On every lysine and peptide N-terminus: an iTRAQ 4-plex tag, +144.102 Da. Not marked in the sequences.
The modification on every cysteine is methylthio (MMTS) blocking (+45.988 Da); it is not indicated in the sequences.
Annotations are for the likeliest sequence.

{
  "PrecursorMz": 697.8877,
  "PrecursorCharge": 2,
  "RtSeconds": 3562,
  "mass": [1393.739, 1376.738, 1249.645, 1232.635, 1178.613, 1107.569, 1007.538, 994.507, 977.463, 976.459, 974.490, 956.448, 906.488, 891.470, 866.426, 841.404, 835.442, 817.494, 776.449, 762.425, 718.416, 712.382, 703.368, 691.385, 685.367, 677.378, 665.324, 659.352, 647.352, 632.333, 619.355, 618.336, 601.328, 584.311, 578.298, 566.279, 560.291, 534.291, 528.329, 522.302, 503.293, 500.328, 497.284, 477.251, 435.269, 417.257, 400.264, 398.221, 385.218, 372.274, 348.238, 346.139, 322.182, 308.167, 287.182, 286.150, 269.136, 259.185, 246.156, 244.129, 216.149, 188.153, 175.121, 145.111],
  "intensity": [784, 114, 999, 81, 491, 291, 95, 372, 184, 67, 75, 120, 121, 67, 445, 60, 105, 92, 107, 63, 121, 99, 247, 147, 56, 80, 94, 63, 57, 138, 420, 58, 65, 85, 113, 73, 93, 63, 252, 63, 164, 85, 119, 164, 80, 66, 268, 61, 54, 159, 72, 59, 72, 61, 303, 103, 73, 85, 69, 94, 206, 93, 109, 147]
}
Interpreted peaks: 348.238 y_2 +GK; 435.269 y_3 +S; 522.302 y_4 +S; 619.355 y_5 +P; 718.416 y_6 +V; 817.494 y_7 +V; 216.149 b_1 +A; 477.251 b_3 +FN; 578.298 b_4 +T; 677.378 b_5 +V; 776.449 b_6 +V; 417.257 y_3-H2O; 560.291 b_4-H2O; 188.153 a_1; 145.111 tag ion
Best candidate: AFNTVVPSSGK (prob. 0.99)
PTMs: only the fixed ones | Formula: C57[13C]6H103N15[15N]2O18 | Mass error: -14.4 ppm | Bond coverage: 8 of 10 | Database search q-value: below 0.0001 | Protein: Transcription termination factor Rho (rho, A0A2W1K5R8) | Organism: Acidithiobacillus ferrooxidans

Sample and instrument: Origin (species): Acidithiobacillus ferrooxidans ATCC 53993. Sample conditions: strain: ATCC 53993; material: cells; itraq mix: control (114), adapted to 100 mM CdSO4 (115), 60 min shock in 75 mM CdSO4 (116). Digestion: trypsin. The experiment used TripleTOF 5600 as its mass spectrometer.